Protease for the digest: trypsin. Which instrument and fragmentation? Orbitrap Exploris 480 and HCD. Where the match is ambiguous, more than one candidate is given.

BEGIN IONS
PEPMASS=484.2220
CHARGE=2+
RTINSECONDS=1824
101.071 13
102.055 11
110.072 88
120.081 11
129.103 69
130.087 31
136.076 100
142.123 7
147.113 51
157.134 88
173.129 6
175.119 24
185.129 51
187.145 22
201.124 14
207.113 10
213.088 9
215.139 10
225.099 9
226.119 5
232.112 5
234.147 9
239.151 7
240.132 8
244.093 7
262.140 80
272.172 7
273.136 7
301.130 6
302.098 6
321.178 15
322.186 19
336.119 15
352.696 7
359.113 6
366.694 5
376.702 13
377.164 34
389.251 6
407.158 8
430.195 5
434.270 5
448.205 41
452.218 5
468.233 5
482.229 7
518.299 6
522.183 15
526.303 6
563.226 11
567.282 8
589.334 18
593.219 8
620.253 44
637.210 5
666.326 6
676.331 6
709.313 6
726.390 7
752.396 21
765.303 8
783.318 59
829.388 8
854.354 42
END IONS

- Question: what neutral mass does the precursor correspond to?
  Computed: 966.429 Da. Method: (m/z − 1.00728) × 2.

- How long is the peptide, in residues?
  Length: 9 residues.

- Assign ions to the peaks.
  y1-H2O at 129.103, y1-NH3 at 130.087, Y immonium at 136.076, y1 at 147.113, a2 at 157.134, b2 at 185.129, int. GDA at 244.093, y2 at 262.140, int. DAN(+0.98) at 302.098, int. YGD at 336.119, y3 at 377.164, int. AYGD at 407.158, y4-H2O at 430.195, y4 at 448.205, y6 at 620.253, y7-H2O at 765.303, y7 at 783.318, y8 at 854.354

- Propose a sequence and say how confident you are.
  IAYGDAN(+0.98)DK, probability 0.99

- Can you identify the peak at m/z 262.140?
  m/z 262.140 is identified as y2, representing the last 2 residues (DK), charge 1+.

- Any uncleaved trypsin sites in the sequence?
  It has none.